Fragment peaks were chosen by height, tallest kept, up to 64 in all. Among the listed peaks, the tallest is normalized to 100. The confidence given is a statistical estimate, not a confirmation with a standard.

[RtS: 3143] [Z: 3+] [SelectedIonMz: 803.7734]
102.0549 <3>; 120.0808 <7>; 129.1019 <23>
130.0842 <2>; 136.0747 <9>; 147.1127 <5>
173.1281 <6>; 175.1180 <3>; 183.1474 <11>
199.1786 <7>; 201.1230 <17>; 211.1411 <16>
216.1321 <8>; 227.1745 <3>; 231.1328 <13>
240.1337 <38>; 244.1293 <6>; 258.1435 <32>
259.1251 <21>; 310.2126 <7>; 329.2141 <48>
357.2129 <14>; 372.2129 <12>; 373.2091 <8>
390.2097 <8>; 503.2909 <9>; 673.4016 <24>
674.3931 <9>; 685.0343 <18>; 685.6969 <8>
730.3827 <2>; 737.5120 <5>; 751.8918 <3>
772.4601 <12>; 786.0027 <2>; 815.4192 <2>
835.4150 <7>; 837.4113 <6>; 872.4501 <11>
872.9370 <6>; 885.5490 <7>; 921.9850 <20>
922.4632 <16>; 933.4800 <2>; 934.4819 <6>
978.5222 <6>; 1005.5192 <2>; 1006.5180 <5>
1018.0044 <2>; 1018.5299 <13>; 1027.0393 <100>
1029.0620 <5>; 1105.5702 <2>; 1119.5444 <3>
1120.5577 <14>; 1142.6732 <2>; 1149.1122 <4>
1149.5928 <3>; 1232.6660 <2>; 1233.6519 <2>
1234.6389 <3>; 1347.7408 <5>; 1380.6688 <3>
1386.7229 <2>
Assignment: ISGVPIVNNEEDQ[+0.9840]KLVGIITNR
Confidence: moderate
Other candidates: ISGVPIVNN[+0.9840]EEDQKLVGIITNR [very weak]
From protein: Inosine-5'-monophosphate dehydrogenase (guaB, P21879); Position in protein: 120-141; Measured neutral mass: 2408.298 Da
What each peak is under the best match:
102.0549  immonium E
173.1281  a2
175.1180  y1
199.1786  int II-CO
201.1230  b2
227.1745  int II
240.1337  b3-H2O
244.1293  int SGV
258.1435  b3
310.2126  int VPI
357.2129  b4
390.2097  y3
503.2909  y4
673.4016  y6
772.4601  y7
815.4192  y14(2+)
872.4501  y15(2+)
885.5490  y8
921.9850  y16(2+)
978.5222  y17(2+)
1005.5192  b10-H2O
1006.5180  b10-NH3
1018.5299  y18-NH3(2+)
1027.0393  y18(2+)
1142.6732  y10

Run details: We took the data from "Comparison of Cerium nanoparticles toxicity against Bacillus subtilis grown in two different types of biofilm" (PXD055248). The sample derives from Bacillus subtilis. Proteins were cut into peptides with trypsin. Instrument for these spectra: Q Exactive.